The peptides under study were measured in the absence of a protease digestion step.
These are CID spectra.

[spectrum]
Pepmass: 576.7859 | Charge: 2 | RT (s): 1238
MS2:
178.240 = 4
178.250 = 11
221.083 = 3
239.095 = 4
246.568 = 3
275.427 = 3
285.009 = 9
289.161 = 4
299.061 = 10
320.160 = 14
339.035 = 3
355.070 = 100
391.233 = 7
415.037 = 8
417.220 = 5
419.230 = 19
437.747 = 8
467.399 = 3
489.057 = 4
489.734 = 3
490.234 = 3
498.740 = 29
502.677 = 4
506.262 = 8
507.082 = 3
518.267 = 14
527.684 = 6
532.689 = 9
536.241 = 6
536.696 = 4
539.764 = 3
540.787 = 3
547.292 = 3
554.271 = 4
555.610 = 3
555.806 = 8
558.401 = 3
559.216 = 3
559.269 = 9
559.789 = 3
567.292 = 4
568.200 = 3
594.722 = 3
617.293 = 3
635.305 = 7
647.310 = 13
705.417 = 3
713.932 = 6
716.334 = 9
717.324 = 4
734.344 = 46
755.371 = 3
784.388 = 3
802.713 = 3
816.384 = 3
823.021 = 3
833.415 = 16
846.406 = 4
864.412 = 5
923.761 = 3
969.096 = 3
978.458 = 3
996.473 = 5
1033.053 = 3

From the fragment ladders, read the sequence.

A neutral mass of 1151.557 Da follows from the precursor at m/z 576.7859 with charge 2+.

Stepping through the y ions from the C-terminus, beginning from water plus a proton (19.018):
y2 289.161: +270.143 = a gap (could be N + R, in either order)
y3 417.220: +128.059 = Q
y4 518.267: +101.047 = T
y5 647.310: +129.043 = E
y6 734.344: +87.034 = S
y7 833.415: +99.071 = V
y8 996.473: +163.058 = Y
Between the last y ion and the whole peptide (MH+): 156.09 = a gap (could be R, or G + V, in either order)

b ladder, read from the N-terminal end, beginning with a proton (1.007):
b(n) 320.160: +319.153 = a gap (could be R + Y, in either order)
b(n) 419.230: +99.070 = V
b(n) 506.262: +87.032 = S
b(n) 635.305: +129.043 = E
b(n) 864.412: +229.107 = a gap (could be Q + T, in either order)
b(n) 978.458: +114.046 = N
The gap from the last b ion to the whole peptide (MH+, less water) is 156.10, which corresponds to R

Together the steps give [gap 156.09]YVSETQNR, with each open stretch written as its mass.

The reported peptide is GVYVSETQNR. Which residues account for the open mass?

156.09 = GV (calculated 156.090)
The peptide's calculated mass is 1151.557 Da.

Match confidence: high
Peaks accounted for: 289.16 = y2; 320.16 = b3; 391.23 = a4; 417.22 = y3; 419.23 = b4; 489.73 = y8-H2O^2; 490.23 = y8-NH3^2; 498.74 = y8^2; 506.26 = b5; 518.27 = y4; 539.76 = y9-NH3^2; 617.29 = b6-H2O; 635.31 = b6; 647.31 = y5; 716.33 = y6-H2O; 717.32 = y6-NH3; 734.34 = y6; 816.38 = y7-NH3; 833.42 = y7; 846.41 = b8-H2O; 864.41 = b8; 978.46 = b9; 996.47 = y8